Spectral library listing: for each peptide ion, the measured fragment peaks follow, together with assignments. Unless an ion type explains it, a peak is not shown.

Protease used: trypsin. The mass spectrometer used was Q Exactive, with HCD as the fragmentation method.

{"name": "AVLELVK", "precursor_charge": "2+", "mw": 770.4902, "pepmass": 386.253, "mz_array": [700.463, 601.392, 488.308, 455.288, 359.265, 356.218, 342.203, 301.200, 246.181, 243.134, 215.139, 213.159, 185.165, 171.113, 147.113, 143.118, 130.087, 129.102, 86.097, 84.082, 84.045, 72.082], "intensity_array": [341, 5356, 1000, 358, 886, 1830, 245, 254, 1172, 1425, 500, 349, 780, 2859, 1331, 10000, 484, 1240, 7856, 969, 372, 5635], "assignment": ["y6", "y5", "y4", "int VLEL", "y3", "int LEL", "int VLE", "y5++", "y2", "int LE", "int LE-CO", "int VL", "int VL-CO", "b2", "y1", "a2", "y1-NH3", "y1-H2O", "Imm-L/I", "Imm-K-NH3", "Imm-E-H2O", "Imm-V"]}
Assignment confidence: firm

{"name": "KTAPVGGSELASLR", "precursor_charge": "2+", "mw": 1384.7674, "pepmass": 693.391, "mz_array": [1257.679, 1156.634, 1085.594, 988.539, 889.474, 832.452, 684.385, 681.356, 578.817, 543.302, 301.187, 283.177, 230.149, 175.119, 101.108], "intensity_array": [2848, 3296, 10000, 1592, 4076, 1227, 2443, 3753, 4342, 4772, 3044, 906, 965, 1147, 929], "assignment": ["y13", "y12", "y11", "y10", "y9", "y8", "p-H2O++", "b8-NH3", "y12++", "y11++", "b3", "b3-H2O", "b2", "y1", "a1"]}
Assignment confidence: firm

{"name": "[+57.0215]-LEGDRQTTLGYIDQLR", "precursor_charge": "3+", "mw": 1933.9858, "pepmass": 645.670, "mz_array": [1128.556, 977.538, 958.459, 882.949, 872.438, 864.457, 818.426, 807.431, 531.290, 470.729, 429.208, 416.262, 300.155, 272.160, 175.119, 171.113, 143.118, 136.076], "intensity_array": [1207, 1467, 1964, 4742, 1234, 5954, 6786, 1630, 3156, 2642, 1334, 1887, 1615, 2848, 3999, 3221, 10000, 4035], "assignment": ["b10", "y8", "b8", "y15++", "b15-NH3++", "y7", "y14++", "y6", "y4", "b8-H2O++", "b7++", "y3", "b2", "a2", "y1", "b1", "a1", "Imm-Y"]}
Assignment confidence: good

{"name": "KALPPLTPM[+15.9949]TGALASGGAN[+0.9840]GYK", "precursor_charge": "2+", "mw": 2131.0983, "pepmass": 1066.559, "mz_array": [1819.901, 1765.926, 1722.843, 1704.805, 1650.917, 1512.696, 1448.700, 1411.655, 1347.656, 1058.046, 1057.558, 1048.503, 1034.556, 966.995, 938.467, 910.449, 901.441, 878.449, 825.382, 754.349, 721.462, 667.311, 620.414, 482.225, 410.277, 409.245, 367.198, 313.223, 310.177, 147.113], "intensity_array": [1080, 837, 645, 381, 371, 567, 421, 2020, 791, 2257, 2012, 464, 6028, 605, 379, 10000, 699, 2487, 486, 504, 2294, 433, 743, 1500, 415, 338, 2531, 905, 340, 368], "assignment": ["y19", "b19", "y18", "y18-H2O", "b18", "y16", "y16-CH4SO", "y15", "y15-CH4SO", "p-NH3++", "p-H2O++", "y12-H2O", "p-CH4SO++", "y20++", "y10", "y19++", "y19-H2O++", "y19-CH4SO++", "y9", "y8", "b7", "y7", "b6", "y4", "b4", "int PPLT", "y3", "b3", "y2", "y1"]}
Assignment confidence: firm